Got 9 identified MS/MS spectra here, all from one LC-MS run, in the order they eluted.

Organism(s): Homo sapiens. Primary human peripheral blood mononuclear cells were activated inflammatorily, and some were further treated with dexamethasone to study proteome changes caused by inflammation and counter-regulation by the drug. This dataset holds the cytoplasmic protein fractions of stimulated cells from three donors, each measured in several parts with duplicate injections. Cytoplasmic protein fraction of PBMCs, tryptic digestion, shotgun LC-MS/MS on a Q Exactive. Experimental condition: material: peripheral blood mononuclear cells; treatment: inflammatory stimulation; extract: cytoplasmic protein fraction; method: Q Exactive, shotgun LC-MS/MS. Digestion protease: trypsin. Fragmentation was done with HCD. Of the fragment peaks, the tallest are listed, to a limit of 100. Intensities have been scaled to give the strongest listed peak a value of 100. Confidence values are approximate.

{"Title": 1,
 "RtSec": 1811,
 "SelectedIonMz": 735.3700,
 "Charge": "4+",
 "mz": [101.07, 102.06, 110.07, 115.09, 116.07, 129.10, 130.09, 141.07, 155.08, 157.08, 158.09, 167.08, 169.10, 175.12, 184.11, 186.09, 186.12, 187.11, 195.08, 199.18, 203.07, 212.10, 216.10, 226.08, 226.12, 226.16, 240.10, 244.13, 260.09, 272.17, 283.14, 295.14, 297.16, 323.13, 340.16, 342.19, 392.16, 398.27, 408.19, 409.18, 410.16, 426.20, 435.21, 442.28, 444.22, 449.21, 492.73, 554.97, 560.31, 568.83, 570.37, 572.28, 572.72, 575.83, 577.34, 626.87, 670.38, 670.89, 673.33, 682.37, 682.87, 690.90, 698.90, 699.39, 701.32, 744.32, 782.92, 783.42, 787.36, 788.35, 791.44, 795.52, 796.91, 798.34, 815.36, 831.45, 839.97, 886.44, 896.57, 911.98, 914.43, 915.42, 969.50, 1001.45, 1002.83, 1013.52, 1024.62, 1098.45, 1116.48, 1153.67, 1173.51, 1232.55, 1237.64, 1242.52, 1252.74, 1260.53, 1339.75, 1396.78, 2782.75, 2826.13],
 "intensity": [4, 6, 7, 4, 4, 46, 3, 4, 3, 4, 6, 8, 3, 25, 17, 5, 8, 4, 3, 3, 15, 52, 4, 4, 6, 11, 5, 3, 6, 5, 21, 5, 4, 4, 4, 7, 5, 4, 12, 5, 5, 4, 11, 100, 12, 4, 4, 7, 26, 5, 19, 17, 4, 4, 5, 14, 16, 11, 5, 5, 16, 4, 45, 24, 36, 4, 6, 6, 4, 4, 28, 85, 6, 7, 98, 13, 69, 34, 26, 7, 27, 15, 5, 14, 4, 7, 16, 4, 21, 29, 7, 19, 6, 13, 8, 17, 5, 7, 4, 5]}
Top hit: ANRTEENVSDGSPNAGSVEQTPKKPGLR, high, 99%
Observed mass: 2937.451 Da
Peaks accounted for: [(101.07, "Imm-Q"), (102.06, "Imm-E"), (155.08, "int. PG"), (158.09, "a2"), (169.10, "int. VS-H2O"), (175.12, "y1"), (184.11, "int. PN-CO"), (186.09, "b2"), (187.11, "int. VS"), (203.07, "int. SD"), (212.10, "int. PN"), (216.10, "int. AGS"), (226.12, "int. GSV-H2O"), (226.16, "int. PK"), (244.13, "int. GSV"), (260.09, "int. SDG"), (283.14, "int. PNA"), (340.16, "int. PNAG"), (342.19, "b3"), (398.27, "y7 2+"), (408.19, "b7 2+"), (426.20, "b4-NH3"), (442.28, "y4"), (449.21, "b8-NH3 2+"), (492.73, "b9-NH3 2+"), (560.31, "y16 3+"), (568.83, "y10-NH3 2+"), (570.37, "y5"), (572.28, "b5"), (577.34, "y10 2+"), (626.87, "y11 2+"), (670.38, "y12 2+"), (673.33, "a6"), (698.90, "y13 2+"), (701.32, "b6"), (782.92, "y15-NH3 2+"), (783.42, "y15-NH3 2+ isotope"), (791.44, "y15 2+"), (795.52, "y7"), (798.34, "b7-NH3"), (815.36, "b7"), (831.45, "y16-NH3 2+"), (839.97, "y16 2+"), (886.44, "a8"), (896.57, "y8"), (911.98, "y18 2+"), (914.43, "b8"), (969.50, "y19 2+"), (1001.45, "b9"), (1024.62, "y9"), (1116.48, "b10"), (1153.67, "y10"), (1173.51, "b11"), (1232.55, "a12"), (1242.52, "b12-H2O"), (1252.74, "y11"), (1260.53, "b12"), (1339.75, "y12"), (1396.78, "y13")]

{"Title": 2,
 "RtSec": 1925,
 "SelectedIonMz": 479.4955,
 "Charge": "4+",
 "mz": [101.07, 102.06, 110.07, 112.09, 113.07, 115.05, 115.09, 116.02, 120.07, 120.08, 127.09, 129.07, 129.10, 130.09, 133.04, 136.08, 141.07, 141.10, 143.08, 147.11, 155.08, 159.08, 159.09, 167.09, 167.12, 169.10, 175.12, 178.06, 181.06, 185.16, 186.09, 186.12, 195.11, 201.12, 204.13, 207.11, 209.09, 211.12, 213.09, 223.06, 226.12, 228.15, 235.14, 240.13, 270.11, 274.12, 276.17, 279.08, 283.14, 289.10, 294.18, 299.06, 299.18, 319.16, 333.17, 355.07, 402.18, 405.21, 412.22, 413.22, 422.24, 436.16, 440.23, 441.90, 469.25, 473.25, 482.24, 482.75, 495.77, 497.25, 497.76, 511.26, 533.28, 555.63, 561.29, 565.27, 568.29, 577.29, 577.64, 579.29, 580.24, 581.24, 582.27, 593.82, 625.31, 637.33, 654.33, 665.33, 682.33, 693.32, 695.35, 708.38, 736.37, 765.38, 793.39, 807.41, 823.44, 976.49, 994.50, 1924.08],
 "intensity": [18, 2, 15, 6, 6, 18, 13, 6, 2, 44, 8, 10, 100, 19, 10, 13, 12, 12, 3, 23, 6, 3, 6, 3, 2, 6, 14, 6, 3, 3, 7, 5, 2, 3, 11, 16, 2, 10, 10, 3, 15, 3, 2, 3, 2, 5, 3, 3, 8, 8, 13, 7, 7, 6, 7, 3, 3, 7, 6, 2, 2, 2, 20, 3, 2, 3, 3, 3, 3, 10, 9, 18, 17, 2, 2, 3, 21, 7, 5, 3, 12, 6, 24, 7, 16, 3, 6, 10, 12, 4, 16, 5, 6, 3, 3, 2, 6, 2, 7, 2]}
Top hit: GGAARPN[+0.9840]GPAAGNKIC[+57.0215]QFK, high, 99%
Observed mass: 1913.953 Da
Peaks accounted for: [(101.07, "Imm-Q"), (112.09, "Imm-R-NH3"), (115.05, "b2"), (120.08, "Imm-F"), (129.10, "y1-H2O"), (130.09, "y1-NH3"), (133.04, "Imm-C(cam)"), (147.11, "y1"), (186.09, "b3"), (207.11, "b5 2+"), (226.12, "int. GPA"), (240.13, "int. PAA"), (270.11, "int. PN[+0.9840]G"), (276.17, "y2-H2O"), (294.18, "y2"), (299.18, "int. AAR"), (405.21, "y3-NH3"), (412.22, "y6 2+"), (413.22, "b5"), (422.24, "y3"), (436.16, "int. C[+57.0215]QF"), (440.23, "int. ARPN[+0.9840]"), (469.25, "y7 2+"), (497.76, "y8 2+"), (533.28, "y9 2+"), (577.29, "y16 3+"), (582.27, "y4"), (625.31, "b7"), (637.33, "y12-NH3 2+"), (682.33, "b8"), (695.35, "y5"), (823.44, "y6"), (994.50, "y8")]

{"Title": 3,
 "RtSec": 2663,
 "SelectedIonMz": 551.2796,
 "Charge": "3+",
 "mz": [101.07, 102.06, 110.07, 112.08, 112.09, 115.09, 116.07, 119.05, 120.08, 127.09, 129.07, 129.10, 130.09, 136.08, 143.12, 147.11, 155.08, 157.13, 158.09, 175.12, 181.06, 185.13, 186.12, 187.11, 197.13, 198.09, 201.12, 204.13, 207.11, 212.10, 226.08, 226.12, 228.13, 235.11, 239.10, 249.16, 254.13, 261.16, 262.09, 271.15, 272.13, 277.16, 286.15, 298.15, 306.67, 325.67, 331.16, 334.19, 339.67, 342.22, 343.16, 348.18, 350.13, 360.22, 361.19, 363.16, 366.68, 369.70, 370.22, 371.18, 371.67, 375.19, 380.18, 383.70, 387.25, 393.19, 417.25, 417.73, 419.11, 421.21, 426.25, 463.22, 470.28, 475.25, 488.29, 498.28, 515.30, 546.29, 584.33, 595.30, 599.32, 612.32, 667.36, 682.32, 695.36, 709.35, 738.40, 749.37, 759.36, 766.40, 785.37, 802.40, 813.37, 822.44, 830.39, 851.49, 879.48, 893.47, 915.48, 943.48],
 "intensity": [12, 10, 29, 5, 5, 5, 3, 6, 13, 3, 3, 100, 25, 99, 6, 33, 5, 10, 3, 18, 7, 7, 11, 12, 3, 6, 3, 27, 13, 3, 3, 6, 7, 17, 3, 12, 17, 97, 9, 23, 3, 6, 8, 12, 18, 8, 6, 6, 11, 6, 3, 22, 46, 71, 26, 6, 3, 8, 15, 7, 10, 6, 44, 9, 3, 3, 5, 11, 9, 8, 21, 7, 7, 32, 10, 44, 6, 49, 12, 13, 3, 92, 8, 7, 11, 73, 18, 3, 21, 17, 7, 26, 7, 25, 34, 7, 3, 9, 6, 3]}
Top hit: NRVQNM[+15.9949]ALYADVGGK, high, 99%
Observed mass: 1650.817 Da
Peaks accounted for: [(101.07, "Imm-Q"), (112.09, "Imm-R-NH3"), (129.10, "y1-H2O"), (130.09, "y1-NH3"), (136.08, "Imm-Y"), (147.11, "y1"), (157.13, "int. AL-CO"), (185.13, "int. AL"), (186.12, "y2-H2O"), (187.11, "y2-NH3"), (204.13, "y2"), (207.11, "int. YA-CO"), (228.13, "int. VQ"), (235.11, "int. YA"), (249.16, "int. LY-CO"), (254.13, "b2-NH3"), (261.16, "y3"), (262.09, "int. NM[+15.9949]"), (271.15, "b2"), (272.13, "int. DVG"), (277.16, "int. LY"), (298.15, "b5-NH3 2+"), (306.67, "b5 2+"), (342.22, "a3"), (343.16, "int. ADVG"), (350.13, "int. YAD"), (360.22, "y4"), (370.22, "b3"), (371.18, "b6-H2O 2+"), (371.67, "b6-NH3 2+"), (380.18, "b6 2+"), (463.22, "int. LYAD"), (470.28, "a4"), (475.25, "y5"), (498.28, "b4"), (546.29, "y6"), (584.33, "a5"), (595.30, "b5-NH3"), (612.32, "b5"), (695.36, "b6-CH4SO"), (709.35, "y7"), (759.36, "b6"), (766.40, "b7-CH4SO"), (802.40, "a7"), (813.37, "b7-NH3"), (822.44, "y8"), (830.39, "b7"), (879.48, "b8-CH4SO"), (893.47, "y9"), (915.48, "a8"), (943.48, "b8")]

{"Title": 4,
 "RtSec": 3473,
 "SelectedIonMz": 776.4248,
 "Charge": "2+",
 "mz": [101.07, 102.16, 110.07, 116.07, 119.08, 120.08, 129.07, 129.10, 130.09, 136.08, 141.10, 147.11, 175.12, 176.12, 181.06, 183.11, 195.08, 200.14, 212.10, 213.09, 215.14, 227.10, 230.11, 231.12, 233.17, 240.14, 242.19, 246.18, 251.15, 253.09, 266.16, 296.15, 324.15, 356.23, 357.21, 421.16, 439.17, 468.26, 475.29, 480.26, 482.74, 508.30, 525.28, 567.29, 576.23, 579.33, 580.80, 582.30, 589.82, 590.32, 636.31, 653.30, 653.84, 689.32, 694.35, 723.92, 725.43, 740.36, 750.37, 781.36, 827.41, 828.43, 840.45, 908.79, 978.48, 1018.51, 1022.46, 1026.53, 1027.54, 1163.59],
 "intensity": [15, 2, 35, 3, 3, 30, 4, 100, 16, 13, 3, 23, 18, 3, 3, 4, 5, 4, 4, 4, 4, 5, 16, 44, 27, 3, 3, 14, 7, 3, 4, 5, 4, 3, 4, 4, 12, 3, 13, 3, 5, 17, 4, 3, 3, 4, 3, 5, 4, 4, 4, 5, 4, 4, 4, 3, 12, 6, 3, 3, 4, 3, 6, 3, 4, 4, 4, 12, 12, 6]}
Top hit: FLKHWDHLTQVK, high, 99%
Observed mass: 1550.835 Da
Peaks accounted for: [(101.07, "Imm-Q"), (110.07, "Imm-H"), (120.08, "Imm-F"), (129.10, "y1-H2O"), (130.09, "y1-NH3"), (147.11, "y1"), (233.17, "a2"), (246.18, "y2"), (356.23, "y3-H2O"), (357.21, "y3-NH3"), (439.17, "int. HWD"), (475.29, "y4"), (480.26, "int. HLTQ"), (482.74, "b7 2+"), (508.30, "b4-H2O"), (576.23, "int. HWDH"), (580.80, "b9-H2O 2+"), (582.30, "y9 2+"), (589.82, "b9 2+"), (590.32, "b9 2+ isotope"), (653.84, "b10 2+"), (725.43, "y6"), (827.41, "b6"), (840.45, "y7"), (1026.53, "y8"), (1027.54, "y8 isotope"), (1163.59, "y9")]

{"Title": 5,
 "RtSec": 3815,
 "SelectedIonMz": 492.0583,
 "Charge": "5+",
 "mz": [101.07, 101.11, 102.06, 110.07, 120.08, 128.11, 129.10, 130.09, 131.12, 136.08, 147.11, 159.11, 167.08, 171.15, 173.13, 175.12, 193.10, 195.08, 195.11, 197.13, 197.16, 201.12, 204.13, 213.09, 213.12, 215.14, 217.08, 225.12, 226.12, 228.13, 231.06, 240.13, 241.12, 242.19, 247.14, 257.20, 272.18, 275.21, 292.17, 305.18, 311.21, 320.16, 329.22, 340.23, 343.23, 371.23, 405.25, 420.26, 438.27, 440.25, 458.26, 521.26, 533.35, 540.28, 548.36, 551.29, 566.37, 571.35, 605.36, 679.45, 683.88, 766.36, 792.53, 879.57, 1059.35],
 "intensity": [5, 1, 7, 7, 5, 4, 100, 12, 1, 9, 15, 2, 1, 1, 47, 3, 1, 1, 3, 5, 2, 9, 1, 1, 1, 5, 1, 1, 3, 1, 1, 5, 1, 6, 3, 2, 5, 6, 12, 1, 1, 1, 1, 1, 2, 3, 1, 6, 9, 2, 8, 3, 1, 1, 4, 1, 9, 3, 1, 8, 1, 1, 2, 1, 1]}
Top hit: SLKELQEM[+15.9949]DKDDESLIKYKK, high, 99%
Observed mass: 2455.255 Da
Peaks accounted for: [(101.07, "Imm-Q"), (101.11, "Imm-K"), (102.06, "Imm-E"), (129.10, "y1-H2O"), (130.09, "y1-NH3"), (136.08, "Imm-Y"), (147.11, "y1"), (173.13, "a2"), (201.12, "b2"), (257.20, "y2-H2O"), (275.21, "y2"), (311.21, "b3-H2O"), (329.22, "b3"), (340.23, "y5 2+"), (371.23, "int. LKE"), (405.25, "int. IKY"), (420.26, "y3-H2O"), (438.27, "y3"), (440.25, "b4-H2O"), (458.26, "b4"), (533.35, "int. IKYK"), (548.36, "y4-H2O"), (566.37, "y4"), (571.35, "b5"), (679.45, "y5"), (683.88, "y11 2+"), (792.53, "y6"), (879.57, "y7")]

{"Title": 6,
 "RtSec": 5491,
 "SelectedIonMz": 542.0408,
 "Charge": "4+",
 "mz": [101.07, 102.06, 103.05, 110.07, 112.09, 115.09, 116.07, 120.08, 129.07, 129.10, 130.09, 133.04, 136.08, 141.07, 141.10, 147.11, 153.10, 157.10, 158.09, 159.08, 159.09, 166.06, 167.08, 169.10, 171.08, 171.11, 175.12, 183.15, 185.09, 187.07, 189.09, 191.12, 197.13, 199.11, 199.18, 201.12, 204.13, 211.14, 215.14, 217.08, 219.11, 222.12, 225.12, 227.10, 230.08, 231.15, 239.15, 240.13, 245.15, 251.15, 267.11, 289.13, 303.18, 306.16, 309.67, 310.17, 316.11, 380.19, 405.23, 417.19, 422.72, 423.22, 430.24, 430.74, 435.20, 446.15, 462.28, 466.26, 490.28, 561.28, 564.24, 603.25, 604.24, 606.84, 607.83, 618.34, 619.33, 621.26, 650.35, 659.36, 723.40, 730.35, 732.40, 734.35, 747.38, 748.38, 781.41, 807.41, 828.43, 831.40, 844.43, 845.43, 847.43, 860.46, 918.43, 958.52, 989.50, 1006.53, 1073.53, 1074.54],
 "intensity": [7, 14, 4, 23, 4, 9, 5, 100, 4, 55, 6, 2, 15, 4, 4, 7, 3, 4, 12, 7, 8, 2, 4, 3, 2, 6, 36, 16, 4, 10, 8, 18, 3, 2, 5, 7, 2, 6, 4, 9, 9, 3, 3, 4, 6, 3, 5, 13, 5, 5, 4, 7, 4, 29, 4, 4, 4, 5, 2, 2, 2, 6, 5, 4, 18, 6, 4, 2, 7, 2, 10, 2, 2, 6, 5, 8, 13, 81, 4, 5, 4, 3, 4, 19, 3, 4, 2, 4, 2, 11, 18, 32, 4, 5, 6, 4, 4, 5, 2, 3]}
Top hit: QKLHELQEKLSPLGEEMR, high, 99%
Observed mass: 2164.134 Da
Peaks accounted for: [(101.07, "a1"), (102.06, "Imm-E"), (110.07, "Imm-H"), (112.09, "Imm-R-NH3"), (120.08, "b2-H2O 2+"), (157.10, "int. SP-CO"), (158.09, "y1-NH3"), (159.08, "int. GE-CO"), (167.08, "int. SP-H2O"), (171.11, "int. LG"), (175.12, "y1"), (183.15, "int. PL-CO"), (185.09, "int. SP"), (187.07, "int. GE"), (201.12, "int. LS"), (211.14, "int. PL"), (239.15, "b2-H2O"), (240.13, "b2-NH3"), (245.15, "b4-H2O 2+"), (251.15, "int. LH"), (267.11, "int. HE"), (289.13, "y2-NH3"), (306.16, "y2"), (309.67, "b5-H2O 2+"), (316.11, "int. GEE"), (380.19, "int. LHE"), (417.19, "y3-H2O"), (430.24, "b7-H2O 2+"), (430.74, "b7-NH3 2+"), (435.20, "y3"), (490.28, "b4-NH3"), (564.24, "y4"), (603.25, "y5-H2O"), (604.24, "y5-NH3"), (618.34, "b5-H2O"), (621.26, "y5"), (659.36, "b11-NH3 2+"), (732.40, "b6-NH3"), (734.35, "y6"), (831.40, "y7"), (860.46, "b7-NH3"), (918.43, "y8"), (989.50, "b8-NH3"), (1006.53, "b8")]

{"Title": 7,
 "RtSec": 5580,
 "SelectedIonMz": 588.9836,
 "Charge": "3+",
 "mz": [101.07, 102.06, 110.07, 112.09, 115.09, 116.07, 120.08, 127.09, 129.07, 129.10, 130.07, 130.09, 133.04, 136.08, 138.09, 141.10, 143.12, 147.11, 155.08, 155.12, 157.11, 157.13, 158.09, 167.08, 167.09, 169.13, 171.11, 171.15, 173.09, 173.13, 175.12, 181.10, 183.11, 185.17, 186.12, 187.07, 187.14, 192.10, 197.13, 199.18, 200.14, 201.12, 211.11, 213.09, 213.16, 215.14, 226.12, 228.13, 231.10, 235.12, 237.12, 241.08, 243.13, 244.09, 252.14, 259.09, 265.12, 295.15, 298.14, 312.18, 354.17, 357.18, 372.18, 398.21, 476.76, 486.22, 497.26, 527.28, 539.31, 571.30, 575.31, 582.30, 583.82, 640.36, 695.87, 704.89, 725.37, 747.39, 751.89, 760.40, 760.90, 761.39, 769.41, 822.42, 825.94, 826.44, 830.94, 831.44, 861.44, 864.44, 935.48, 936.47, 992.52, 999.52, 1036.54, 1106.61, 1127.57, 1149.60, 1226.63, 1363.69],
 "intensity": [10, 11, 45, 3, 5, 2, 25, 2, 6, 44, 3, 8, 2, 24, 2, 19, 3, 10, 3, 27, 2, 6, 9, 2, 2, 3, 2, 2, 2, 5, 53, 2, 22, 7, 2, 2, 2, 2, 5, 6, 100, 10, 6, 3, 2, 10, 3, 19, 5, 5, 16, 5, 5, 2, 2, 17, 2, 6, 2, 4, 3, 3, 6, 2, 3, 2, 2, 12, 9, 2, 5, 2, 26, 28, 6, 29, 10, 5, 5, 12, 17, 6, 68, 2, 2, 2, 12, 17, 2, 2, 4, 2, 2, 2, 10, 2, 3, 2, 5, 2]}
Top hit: NIEEILTARGEQVHR, high, 99%
Observed mass: 1763.929 Da
Peaks accounted for: [(101.07, "Imm-Q"), (102.06, "Imm-E"), (110.07, "Imm-H"), (112.09, "Imm-R-NH3"), (155.08, "int. TA-H2O"), (157.11, "y1-H2O"), (158.09, "y1-NH3"), (173.09, "int. TA"), (175.12, "y1"), (187.07, "int. GE"), (187.14, "int. LT-CO"), (197.13, "int. LT-H2O"), (200.14, "a2"), (211.11, "b2-NH3"), (215.14, "int. LT"), (228.13, "b2"), (231.10, "int. EE-CO"), (241.08, "int. EE-H2O"), (243.13, "int. IE"), (259.09, "int. EE"), (295.15, "y2-NH3"), (312.18, "y2"), (354.17, "int. IEE-H2O"), (357.18, "b3"), (372.18, "int. IEE"), (476.76, "y8 2+"), (486.22, "b4"), (527.28, "y9 2+"), (539.31, "y4"), (575.31, "y10-NH3 2+"), (583.82, "y10 2+"), (640.36, "y11 2+"), (704.89, "y12 2+"), (725.37, "y6"), (760.40, "y13-H2O 2+"), (760.90, "y13-NH3 2+"), (769.41, "y13 2+"), (825.94, "y14 2+"), (826.44, "y14 2+ isotope"), (864.44, "y7-NH3"), (935.48, "y8-NH3"), (1036.54, "y9-NH3"), (1226.63, "b11")]

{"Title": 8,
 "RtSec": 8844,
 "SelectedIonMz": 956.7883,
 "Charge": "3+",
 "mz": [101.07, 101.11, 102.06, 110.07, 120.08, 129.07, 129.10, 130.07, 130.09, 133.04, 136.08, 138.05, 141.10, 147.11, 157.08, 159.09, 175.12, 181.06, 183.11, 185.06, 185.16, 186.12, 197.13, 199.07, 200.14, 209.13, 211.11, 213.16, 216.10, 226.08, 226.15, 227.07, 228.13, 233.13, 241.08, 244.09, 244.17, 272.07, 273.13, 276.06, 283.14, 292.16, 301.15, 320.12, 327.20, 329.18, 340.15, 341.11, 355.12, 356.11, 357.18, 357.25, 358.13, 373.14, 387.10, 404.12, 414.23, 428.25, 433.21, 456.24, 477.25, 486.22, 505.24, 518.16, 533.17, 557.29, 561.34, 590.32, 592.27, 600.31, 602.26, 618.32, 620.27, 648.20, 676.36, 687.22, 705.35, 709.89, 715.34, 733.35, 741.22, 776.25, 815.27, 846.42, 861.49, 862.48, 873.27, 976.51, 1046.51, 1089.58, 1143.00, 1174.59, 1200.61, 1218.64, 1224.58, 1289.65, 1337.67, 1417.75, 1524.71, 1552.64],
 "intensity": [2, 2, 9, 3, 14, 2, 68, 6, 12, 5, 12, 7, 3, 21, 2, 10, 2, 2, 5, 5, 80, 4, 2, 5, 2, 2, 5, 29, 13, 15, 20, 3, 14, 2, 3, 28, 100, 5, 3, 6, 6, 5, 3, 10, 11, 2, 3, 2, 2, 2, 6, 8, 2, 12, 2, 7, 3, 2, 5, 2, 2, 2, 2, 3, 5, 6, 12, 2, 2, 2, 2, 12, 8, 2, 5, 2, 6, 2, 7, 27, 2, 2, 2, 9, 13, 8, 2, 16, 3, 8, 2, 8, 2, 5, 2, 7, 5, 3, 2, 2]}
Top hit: VLNEEC[+57.0215]DQNWYKAELN[+0.9840]GKDGFIPK, high, 99%
Observed mass: 2867.343 Da
Peaks accounted for: [(101.07, "Imm-Q"), (101.11, "Imm-K"), (102.06, "Imm-E"), (120.08, "Imm-F"), (129.10, "y1-H2O"), (130.09, "y1-NH3"), (133.04, "Imm-C(cam)"), (136.08, "Imm-Y"), (147.11, "y1"), (159.09, "Imm-W"), (185.16, "a2"), (186.12, "int. GK"), (200.14, "int. KA"), (213.16, "b2"), (216.10, "int. NE-CO"), (226.08, "int. NE-H2O"), (226.15, "y2-H2O"), (228.13, "int. LN"), (244.09, "int. NE"), (244.17, "y2"), (276.06, "int. C[+57.0215]D"), (292.16, "int. YK"), (301.15, "int. N[+0.9840]GK"), (320.12, "int. DGF"), (327.20, "b3"), (329.18, "int. KAE"), (355.12, "int. NEE-H2O"), (357.18, "int. LNE"), (357.25, "y3"), (358.13, "int. DQN"), (373.14, "int. NEE"), (404.12, "int. C[+57.0215]DQ"), (414.23, "int. LN[+0.9840]GK"), (428.25, "a4"), (433.21, "int. DGFI"), (456.24, "b4"), (486.22, "int. LNEE"), (518.16, "int. C[+57.0215]DQN"), (533.17, "int. NEEC[+57.0215]"), (561.34, "y5"), (676.36, "y6"), (861.49, "y8"), (976.51, "y9"), (1089.58, "y10"), (1200.61, "y11-H2O"), (1218.64, "y11"), (1289.65, "y12"), (1417.75, "y13")]

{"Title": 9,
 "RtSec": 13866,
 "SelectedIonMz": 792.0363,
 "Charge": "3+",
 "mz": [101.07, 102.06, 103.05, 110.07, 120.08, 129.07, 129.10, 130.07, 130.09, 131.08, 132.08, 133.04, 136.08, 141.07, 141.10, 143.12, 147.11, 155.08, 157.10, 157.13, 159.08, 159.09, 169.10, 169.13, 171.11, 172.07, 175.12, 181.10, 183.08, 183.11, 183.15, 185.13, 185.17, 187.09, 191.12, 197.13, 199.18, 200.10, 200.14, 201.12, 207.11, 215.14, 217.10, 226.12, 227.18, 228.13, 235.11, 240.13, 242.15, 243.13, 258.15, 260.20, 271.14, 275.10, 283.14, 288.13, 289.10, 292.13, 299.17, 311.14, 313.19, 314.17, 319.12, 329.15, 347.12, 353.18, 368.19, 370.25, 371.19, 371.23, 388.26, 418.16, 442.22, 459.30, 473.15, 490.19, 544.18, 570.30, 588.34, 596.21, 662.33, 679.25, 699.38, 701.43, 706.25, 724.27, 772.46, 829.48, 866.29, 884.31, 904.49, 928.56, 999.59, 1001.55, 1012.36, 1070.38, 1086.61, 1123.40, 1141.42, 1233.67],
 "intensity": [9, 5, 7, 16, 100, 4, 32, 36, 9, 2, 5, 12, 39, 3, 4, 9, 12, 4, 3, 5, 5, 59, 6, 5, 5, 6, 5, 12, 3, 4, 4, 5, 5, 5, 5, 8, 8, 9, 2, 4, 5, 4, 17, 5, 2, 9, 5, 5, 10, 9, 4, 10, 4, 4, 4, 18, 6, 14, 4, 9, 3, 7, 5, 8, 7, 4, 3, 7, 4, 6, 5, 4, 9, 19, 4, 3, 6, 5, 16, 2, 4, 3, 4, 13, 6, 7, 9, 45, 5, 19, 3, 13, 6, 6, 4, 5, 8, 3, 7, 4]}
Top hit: YQGSC[+57.0215]GAC[+57.0215]WAFSAVGALEAQLK, high, 99%
Observed mass: 2373.087 Da
Peaks accounted for: [(101.07, "Imm-Q"), (102.06, "Imm-E"), (120.08, "Imm-F"), (129.07, "int. GA"), (129.10, "y1-H2O"), (130.09, "y1-NH3"), (131.08, "int. SA-CO"), (133.04, "Imm-C(cam)"), (136.08, "Imm-Y"), (141.07, "int. SA-H2O"), (143.12, "int. AV-CO"), (147.11, "y1"), (157.10, "int. VG"), (157.13, "int. AL-CO"), (159.08, "int. SA"), (159.09, "Imm-W"), (171.11, "int. AV"), (185.13, "int. AL"), (200.10, "int. AQ"), (207.11, "int. FS-CO"), (215.14, "int. LE-CO"), (217.10, "int. FS-H2O"), (228.13, "int. AVG"), (235.11, "int. FS"), (240.13, "int. SAV-H2O"), (242.15, "int. QL"), (243.13, "int. LE"), (258.15, "int. SAV"), (260.20, "y2"), (275.10, "b2-NH3"), (289.10, "int. C[+57.0215]GA"), (292.13, "b2"), (299.17, "int. AVGA"), (311.14, "int. EAQ-H2O"), (313.19, "int. AQL"), (314.17, "int. ALE"), (319.12, "int. C[+57.0215]W-CO"), (329.15, "int. EAQ"), (347.12, "int. C[+57.0215]W"), (370.25, "y3-H2O"), (371.19, "int. GALE"), (371.23, "y3-NH3"), (388.26, "y3"), (459.30, "y4"), (588.34, "y5"), (596.21, "b5"), (701.43, "y6"), (706.25, "b7-H2O"), (724.27, "b7"), (772.46, "y7"), (829.48, "y8"), (866.29, "b8-H2O"), (884.31, "b8"), (928.56, "y9"), (999.59, "y10"), (1070.38, "b9"), (1086.61, "y11"), (1123.40, "b10-H2O"), (1141.42, "b10"), (1233.67, "y12")]